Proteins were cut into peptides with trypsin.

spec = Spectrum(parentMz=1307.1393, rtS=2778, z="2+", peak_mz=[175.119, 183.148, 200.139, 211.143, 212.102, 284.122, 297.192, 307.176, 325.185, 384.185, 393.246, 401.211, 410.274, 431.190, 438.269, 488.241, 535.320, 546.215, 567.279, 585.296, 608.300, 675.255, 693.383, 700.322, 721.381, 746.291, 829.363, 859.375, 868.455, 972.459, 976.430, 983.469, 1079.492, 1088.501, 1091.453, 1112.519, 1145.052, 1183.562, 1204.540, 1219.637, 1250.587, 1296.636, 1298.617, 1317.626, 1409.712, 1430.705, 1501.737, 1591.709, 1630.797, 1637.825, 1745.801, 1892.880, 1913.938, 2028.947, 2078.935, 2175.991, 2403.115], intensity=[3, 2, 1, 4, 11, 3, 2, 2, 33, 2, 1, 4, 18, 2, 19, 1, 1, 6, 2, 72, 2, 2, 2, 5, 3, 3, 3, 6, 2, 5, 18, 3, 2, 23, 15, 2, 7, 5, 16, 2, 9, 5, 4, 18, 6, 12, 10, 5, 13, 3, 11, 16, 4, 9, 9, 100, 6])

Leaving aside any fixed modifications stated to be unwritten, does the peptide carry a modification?
No modification to report.

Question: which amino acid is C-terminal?
R, arginine.

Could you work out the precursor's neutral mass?
The neutral mass is 2612.264 Da, from (m/z − 1.00728) × 2.

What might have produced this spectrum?
LPNLPGEFDEALLLDFEDPSPER
Probability correct: 99%
Other candidates: n/a

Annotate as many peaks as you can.
175.119 y1; 183.148 a2; 211.143 b2; 212.102 internal PN; 284.122 internal PGE; 297.192 a3; 307.176 b3-H2O; 325.185 b3; 384.185 y3-NH3; 401.211 y3; 410.274 a4; 431.190 internal PGEF; 438.269 b4; 488.241 y4; 535.320 b5; 546.215 internal PGEFD; 567.279 y5-H2O; 585.296 y5; 608.300 internal PNLPGE; 675.255 internal PGEFDE; 693.383 a7; 700.322 y6; 721.381 b7; 829.363 y7; 868.455 b8; 976.430 y8; 983.469 b9; 1079.492 y19-H2O++; 1088.501 y19++; 1091.453 y9; 1112.519 b10; 1145.052 y20++; 1183.562 b11; 1204.540 y10; 1250.587 y22++; 1296.636 b12; 1298.617 precursor-NH3++; 1317.626 y11; 1409.712 b13; 1430.705 y12; 1501.737 y13; 1630.797 y14; 1637.825 b15; 1745.801 y15; 1892.880 y16; 1913.938 b17; 2028.947 b18; 2078.935 y18; 2175.991 y19; 2403.115 y21

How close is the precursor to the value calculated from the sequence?
The calculated m/z equals 1307.1396; accordingly, the error equals -0.2 ppm.

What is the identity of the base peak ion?
The signal at m/z 2175.991 is annotated y19: the last 19 residues (PGEFDEALLLDFEDPSPER), charge 1+.

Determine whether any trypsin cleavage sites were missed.
Zero.